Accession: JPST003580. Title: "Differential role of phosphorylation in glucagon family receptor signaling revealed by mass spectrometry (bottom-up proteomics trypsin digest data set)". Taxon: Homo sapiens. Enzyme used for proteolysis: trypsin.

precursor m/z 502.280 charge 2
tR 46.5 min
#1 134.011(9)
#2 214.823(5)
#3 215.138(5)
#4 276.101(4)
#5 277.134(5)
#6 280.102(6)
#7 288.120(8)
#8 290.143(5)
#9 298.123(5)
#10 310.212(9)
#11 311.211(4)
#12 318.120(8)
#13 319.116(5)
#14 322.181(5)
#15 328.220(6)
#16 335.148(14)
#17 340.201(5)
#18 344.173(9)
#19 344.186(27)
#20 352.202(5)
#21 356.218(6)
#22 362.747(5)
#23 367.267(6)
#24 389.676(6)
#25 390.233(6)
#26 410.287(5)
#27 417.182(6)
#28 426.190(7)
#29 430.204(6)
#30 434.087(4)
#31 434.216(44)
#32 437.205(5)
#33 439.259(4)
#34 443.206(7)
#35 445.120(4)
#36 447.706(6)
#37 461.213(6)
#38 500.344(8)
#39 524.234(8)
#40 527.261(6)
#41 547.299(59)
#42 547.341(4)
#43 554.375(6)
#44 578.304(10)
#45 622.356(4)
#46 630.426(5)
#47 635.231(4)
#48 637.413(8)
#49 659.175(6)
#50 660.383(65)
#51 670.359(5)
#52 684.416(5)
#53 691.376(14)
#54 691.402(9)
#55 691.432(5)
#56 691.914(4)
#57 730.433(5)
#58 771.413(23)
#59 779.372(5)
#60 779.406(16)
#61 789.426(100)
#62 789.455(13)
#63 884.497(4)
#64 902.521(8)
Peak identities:
335.148 y2 +C[Carbamidomethyl]R
434.216 y3 +V
547.299 y4 +L
660.383 y5 +L
789.426 y6 +E
215.138 b2 +TL
318.120 y2-NH3
322.181 y5-NH3++
771.413 y6-H2O
884.497 y7-H2O
356.218 internal LEL
Peptide: TLELLVC[Carbamidomethyl]R (0.99)
Theoretical neutral mass: 1002.5532 Da; Share of listed intensity explained: 49%; Bond coverage: 5 of 7; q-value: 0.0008; Protein: Fanconi anemia group D2 protein (FANCD2, Q9BXW9); Order taken from the database: T1-L2, C7-R8